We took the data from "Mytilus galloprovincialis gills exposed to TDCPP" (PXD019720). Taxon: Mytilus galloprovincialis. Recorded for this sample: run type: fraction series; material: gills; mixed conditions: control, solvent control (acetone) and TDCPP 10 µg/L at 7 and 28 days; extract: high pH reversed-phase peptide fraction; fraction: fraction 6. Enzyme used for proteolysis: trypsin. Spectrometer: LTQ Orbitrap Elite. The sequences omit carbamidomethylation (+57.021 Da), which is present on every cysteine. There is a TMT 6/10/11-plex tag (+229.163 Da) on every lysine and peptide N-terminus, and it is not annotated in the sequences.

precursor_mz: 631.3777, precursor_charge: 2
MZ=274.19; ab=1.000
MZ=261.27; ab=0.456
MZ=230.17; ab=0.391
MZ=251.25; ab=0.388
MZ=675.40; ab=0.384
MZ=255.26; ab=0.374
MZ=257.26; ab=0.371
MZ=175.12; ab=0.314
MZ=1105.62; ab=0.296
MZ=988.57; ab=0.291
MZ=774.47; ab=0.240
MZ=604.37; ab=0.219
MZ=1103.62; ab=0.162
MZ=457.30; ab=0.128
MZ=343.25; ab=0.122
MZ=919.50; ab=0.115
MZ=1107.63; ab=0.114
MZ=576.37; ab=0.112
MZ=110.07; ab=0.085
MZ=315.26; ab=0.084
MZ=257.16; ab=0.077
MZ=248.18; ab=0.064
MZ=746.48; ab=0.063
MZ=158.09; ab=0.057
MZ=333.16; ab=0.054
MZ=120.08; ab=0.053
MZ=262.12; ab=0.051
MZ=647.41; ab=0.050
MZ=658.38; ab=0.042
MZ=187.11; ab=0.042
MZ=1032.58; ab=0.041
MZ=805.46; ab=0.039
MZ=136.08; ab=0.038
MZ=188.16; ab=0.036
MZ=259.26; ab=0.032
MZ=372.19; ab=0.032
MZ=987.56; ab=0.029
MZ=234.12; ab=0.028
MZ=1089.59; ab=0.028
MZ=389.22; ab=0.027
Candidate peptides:
1. LNFGLALER, very high, 98%
Monoisotopic mass: 1260.7393 Da; Share of listed intensity explained: 30%; Backbone bonds with an ion: 5 of 8
Labelled peaks: imm. F 120.08; y(1)-NH3 158.09; y(1) 175.12; whole tag 230.17; a(1) 315.26; b(1) 343.25; b(2) 457.30; a(3) 576.37; b(3) 604.37; y(6) 658.38; a(5) 746.48; b(5) 774.47; y(7) 805.46; y(8) 919.50